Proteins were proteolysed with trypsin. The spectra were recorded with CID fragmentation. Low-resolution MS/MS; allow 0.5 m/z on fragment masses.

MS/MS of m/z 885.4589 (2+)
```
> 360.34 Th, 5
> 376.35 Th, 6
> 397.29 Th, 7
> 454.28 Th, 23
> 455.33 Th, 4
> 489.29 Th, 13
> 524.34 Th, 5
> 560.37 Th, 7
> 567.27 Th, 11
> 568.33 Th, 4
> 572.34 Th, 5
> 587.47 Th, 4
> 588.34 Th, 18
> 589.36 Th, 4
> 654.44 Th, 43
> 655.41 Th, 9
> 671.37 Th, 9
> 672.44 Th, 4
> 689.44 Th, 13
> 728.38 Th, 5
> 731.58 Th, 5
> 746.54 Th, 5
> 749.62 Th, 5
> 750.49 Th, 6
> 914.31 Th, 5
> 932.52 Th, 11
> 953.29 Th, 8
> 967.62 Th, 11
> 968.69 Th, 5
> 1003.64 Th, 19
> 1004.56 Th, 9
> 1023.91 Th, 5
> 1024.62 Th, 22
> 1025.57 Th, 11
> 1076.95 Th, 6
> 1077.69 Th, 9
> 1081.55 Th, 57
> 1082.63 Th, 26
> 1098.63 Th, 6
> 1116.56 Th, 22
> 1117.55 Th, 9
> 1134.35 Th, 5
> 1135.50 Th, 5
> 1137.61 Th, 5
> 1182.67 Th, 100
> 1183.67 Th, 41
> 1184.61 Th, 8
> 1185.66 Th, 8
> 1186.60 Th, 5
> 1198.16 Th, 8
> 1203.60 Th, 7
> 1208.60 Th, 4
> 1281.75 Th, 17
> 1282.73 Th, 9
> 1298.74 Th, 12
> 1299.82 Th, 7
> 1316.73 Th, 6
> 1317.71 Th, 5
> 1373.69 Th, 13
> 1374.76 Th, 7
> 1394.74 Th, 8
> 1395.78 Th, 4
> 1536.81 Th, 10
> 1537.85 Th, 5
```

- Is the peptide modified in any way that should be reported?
  Yes, the peptide is modified: oxidation on M3.

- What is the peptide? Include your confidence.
  VEM[Oxidation]LVTGGEALSIGYSK, probability 0.99

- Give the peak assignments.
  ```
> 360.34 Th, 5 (unassigned)
> 376.35 Th, 6 (b3)
> 397.29 Th, 7 (y3)
> 454.28 Th, 23 (y4)
> 455.33 Th, 4 (y4 iso1)
> 489.29 Th, 13 (b4)
> 524.34 Th, 5 (unassigned)
> 560.37 Th, 7 (a5)
> 567.27 Th, 11 (y5)
> 568.33 Th, 4 (y5 iso1)
> 572.34 Th, 5 (unassigned)
> 587.47 Th, 4 (unassigned)
> 588.34 Th, 18 (b5)
> 589.36 Th, 4 (b5 iso1)
> 654.44 Th, 43 (y6)
> 655.41 Th, 9 (y6 iso1)
> 671.37 Th, 9 (b6-H2O)
> 672.44 Th, 4 (unassigned)
> 689.44 Th, 13 (b6)
> 728.38 Th, 5 (b7-H2O)
> 731.58 Th, 5 (unassigned)
> 746.54 Th, 5 (b7)
> 749.62 Th, 5 (unassigned)
> 750.49 Th, 6 (y7-NH3)
> 914.31 Th, 5 (unassigned)
> 932.52 Th, 11 (b9)
> 953.29 Th, 8 (unassigned)
> 967.62 Th, 11 (y9)
> 968.69 Th, 5 (y9 iso1)
> 1003.64 Th, 19 (b10)
> 1004.56 Th, 9 (b10 iso1)
> 1023.91 Th, 5 (unassigned)
> 1024.62 Th, 22 (y10)
> 1025.57 Th, 11 (y10 iso1)
> 1076.95 Th, 6 (unassigned)
> 1077.69 Th, 9 (unassigned)
> 1081.55 Th, 57 (y11)
> 1082.63 Th, 26 (y11 iso1)
> 1098.63 Th, 6 (b11-H2O)
> 1116.56 Th, 22 (b11)
> 1117.55 Th, 9 (b11 iso1)
> 1134.35 Th, 5 (unassigned)
> 1135.50 Th, 5 (unassigned)
> 1137.61 Th, 5 (unassigned)
> 1182.67 Th, 100 (y12)
> 1183.67 Th, 41 (y12 iso1)
> 1184.61 Th, 8 (unassigned)
> 1185.66 Th, 8 (b12-H2O)
> 1186.60 Th, 5 (b12-H2O iso1)
> 1198.16 Th, 8 (unassigned)
> 1203.60 Th, 7 (b12)
> 1208.60 Th, 4 (unassigned)
> 1281.75 Th, 17 (y13)
> 1282.73 Th, 9 (y13 iso1)
> 1298.74 Th, 12 (b13-H2O)
> 1299.82 Th, 7 (b13-H2O iso1)
> 1316.73 Th, 6 (b13)
> 1317.71 Th, 5 (b13 iso1)
> 1373.69 Th, 13 (b14)
> 1374.76 Th, 7 (b14 iso1)
> 1394.74 Th, 8 (y14)
> 1395.78 Th, 4 (y14 iso1)
> 1536.81 Th, 10 (b15)
> 1537.85 Th, 5 (b15 iso1)
```

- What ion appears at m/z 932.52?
  m/z 932.52, ion b9, the first 9 residues (VEMLVTGGE), charge 1+.